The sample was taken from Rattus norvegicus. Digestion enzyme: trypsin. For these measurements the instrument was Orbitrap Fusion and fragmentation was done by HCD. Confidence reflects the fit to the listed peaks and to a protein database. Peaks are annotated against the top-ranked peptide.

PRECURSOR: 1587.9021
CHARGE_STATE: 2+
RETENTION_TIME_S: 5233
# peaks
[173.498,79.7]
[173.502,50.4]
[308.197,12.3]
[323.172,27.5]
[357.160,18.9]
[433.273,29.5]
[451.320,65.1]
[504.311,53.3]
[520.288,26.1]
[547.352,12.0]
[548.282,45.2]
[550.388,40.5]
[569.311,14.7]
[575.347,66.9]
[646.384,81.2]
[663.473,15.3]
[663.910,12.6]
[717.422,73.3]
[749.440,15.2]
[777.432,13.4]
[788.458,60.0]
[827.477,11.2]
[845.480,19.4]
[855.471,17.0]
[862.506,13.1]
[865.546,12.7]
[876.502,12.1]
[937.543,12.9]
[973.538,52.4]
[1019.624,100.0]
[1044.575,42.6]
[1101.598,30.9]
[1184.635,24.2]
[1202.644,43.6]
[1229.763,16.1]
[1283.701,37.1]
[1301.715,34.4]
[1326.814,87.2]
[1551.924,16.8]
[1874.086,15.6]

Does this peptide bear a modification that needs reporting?
Yes, list a TMTpro tag on the N-terminus and a TMTpro tag on K30.

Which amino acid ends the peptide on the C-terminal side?
The residue is lysine (K).

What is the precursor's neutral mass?
3173.790 Da, obtained as 2 × (m/z − 1.00728).

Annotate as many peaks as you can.
- 451.32: y1 +K(+304.21)
- 550.39: y2 +V
- 663.47: y3 +I
- 865.55: y5 +MA
- 1019.62: y7 +PG
- 1229.76: y9 +PL
- 1326.81: y10 +P
- 1551.92: y13 +PGA
- 1874.09: y17
- 937.54: y17++
- 433.27: b2 +(+304.21)-GA
- 504.31: b3 +A
- 575.35: b4 +A
- 646.38: b5 +A
- 717.42: b6 +A
- 788.46: b7 +A
- 845.48: b8 +G
- 973.54: b9 +Q
- 1044.58: b10 +A
- 1101.60: b11 +G
- 1202.64: b12 +T
- 1301.72: b13 +V
- 827.48: b8-H2O
- 1184.64: b12-H2O
- 1283.70: b13-H2O
- 547.35: a4
- 308.20: internal PPL
- 323.17: internal PPGA
- 357.16: internal PGMA
- 569.31: internal PGMAIV

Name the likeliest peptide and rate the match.
(+304.21)-GAAAAAAGQAGTVPPGAPGAPPLPGMAIVK(+304.21) 99%

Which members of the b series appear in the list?
b2, b3, b4, b5, b6, b7, b8, b9, b10, b11, b12 and b13.

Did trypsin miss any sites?
There are none.

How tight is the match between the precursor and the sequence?
theoretical_mz=1587.9013; error=+0.5 ppm.